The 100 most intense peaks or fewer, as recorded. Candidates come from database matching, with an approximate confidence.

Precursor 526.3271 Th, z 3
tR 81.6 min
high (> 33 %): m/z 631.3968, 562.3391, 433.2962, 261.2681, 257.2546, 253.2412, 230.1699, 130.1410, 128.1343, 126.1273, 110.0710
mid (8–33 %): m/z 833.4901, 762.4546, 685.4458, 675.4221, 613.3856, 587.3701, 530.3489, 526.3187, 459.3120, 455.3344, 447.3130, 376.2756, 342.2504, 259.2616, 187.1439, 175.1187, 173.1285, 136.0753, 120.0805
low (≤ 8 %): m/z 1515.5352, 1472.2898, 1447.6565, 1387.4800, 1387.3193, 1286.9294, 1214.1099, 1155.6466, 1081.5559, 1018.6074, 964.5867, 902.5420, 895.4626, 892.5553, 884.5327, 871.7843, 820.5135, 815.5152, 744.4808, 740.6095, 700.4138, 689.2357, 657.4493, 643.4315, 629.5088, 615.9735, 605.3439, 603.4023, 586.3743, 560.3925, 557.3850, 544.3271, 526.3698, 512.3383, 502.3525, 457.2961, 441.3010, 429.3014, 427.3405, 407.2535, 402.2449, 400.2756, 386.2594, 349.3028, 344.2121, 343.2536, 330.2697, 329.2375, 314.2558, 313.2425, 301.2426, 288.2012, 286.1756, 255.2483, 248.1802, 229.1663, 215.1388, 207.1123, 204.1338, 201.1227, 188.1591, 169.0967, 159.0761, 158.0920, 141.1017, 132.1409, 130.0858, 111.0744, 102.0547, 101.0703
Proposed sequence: TK[+229.1629]ATIASLEGK[+229.1629] - confident
PTMs: a TMT 6/10/11-plex tag on K2 and a TMT 6/10/11-plex tag on K11 | Chemical formula: C64[13C]8H127N15[15N]2O21 | Precursor error: -0.4 ppm | Share of listed intensity explained: 48% | Backbone bonds with an ion: 9 of 10 | Protein match: Myosin heavy chain (MGAL_10B062845, A0A8B6EPW8) | Protein's organism: Mytilus galloprovincialis | Observed mass: 1575.959 Da | Residues the ladder does not order: T1-K2
Fragment ions: reporter 130.1410, reporter 128.1343, tag ion 230.1699, reporter 126.1273, y3 562.3391, y2 433.2962, b4 631.3968, b2 459.3120, y1 376.2756, b3 530.3489, y5 762.4546, b4-H2O 613.3856, y6 833.4901, y4 675.4221, y3-H2O 544.3271, b7-H2O 884.5327, b5 744.4808, immonium E 102.0547, a4 603.4023, b3-H2O 512.3383, b7 902.5420, b6 815.5152, b2-H2O 441.3010, a3 502.3525, internal K[+229.1629]ATI 643.4315, internal ATI 286.1756

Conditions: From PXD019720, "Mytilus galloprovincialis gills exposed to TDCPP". The sample was taken from Mytilus galloprovincialis. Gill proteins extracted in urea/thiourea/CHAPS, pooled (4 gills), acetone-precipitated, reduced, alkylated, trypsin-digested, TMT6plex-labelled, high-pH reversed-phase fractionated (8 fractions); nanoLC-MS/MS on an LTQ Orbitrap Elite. The sample: run type: fraction series; material: gills; mixed conditions: control, solvent control (acetone) and TDCPP 10 µg/L at 7 and 28 days; extract: high pH reversed-phase peptide fraction; fraction: fraction 4. Proteins were subjected to digestion with trypsin. What were the spectra measured on? LTQ Orbitrap Elite.